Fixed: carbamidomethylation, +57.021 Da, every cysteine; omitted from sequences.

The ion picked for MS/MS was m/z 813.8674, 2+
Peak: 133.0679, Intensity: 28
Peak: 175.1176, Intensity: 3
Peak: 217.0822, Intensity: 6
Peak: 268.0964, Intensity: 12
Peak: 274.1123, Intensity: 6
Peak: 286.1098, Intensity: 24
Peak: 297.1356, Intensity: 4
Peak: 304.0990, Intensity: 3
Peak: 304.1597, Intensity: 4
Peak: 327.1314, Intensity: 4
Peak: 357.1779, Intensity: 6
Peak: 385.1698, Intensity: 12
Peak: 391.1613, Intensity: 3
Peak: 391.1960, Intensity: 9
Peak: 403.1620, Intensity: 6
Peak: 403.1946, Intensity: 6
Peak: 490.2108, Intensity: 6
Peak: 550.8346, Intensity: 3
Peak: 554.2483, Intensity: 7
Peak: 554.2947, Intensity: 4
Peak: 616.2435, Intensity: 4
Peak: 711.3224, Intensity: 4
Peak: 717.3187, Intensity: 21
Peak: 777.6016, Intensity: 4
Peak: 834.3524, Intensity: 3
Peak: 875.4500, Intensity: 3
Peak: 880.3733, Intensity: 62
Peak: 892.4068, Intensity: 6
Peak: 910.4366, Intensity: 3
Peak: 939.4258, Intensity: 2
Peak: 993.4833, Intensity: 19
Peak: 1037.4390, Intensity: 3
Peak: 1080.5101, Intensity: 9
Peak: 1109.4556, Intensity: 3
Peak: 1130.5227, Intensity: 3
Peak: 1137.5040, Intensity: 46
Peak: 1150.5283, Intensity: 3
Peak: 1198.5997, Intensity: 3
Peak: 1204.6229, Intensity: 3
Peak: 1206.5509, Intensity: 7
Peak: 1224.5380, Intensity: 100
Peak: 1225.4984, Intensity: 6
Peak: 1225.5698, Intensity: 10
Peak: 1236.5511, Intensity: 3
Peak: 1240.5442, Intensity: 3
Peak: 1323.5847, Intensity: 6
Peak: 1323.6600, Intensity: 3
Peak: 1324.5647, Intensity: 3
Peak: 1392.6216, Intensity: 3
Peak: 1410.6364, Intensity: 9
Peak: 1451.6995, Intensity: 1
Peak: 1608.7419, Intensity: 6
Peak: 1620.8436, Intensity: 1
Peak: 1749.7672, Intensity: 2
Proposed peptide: DTSVSGSIYYYSER (very strong)
Modifications: none; Formula: C71H103N17O27; Precursor mass error: -0.4 ppm; Matched intensity: 66%; Bonds covered: 11 of 13; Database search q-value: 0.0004; Residues whose order the peaks leave open: D1-T2, S3-V4
Assigned peaks: 175.12 [y1]; 217.08 [b2]; 304.16 [y2]; 327.13 [YY internal]; 385.17 [b4-H2O]; 391.20 [y3]; 490.21 [b5]; 554.25 [y4]; 616.24 [b7-H2O]; 717.32 [y5]; 880.37 [y6]; 892.41 [b9-H2O]; 993.48 [y7]; 1080.51 [y8]; 1137.50 [y9]; 1206.55 [y10-H2O]; 1224.54 [y10]; 1236.55 [b11]; 1323.58 [b12]; 1392.62 [y12-H2O]; 1410.64 [y12]

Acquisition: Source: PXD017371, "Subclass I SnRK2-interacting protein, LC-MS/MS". Taxon: Arabidopsis thaliana. The sample: material: seedlings, GFP immunoprecipitate; extract: anti-GFP co-immunoprecipitation. Protein digestion was performed with trypsin. The mass spectrometer was TripleTOF 5600.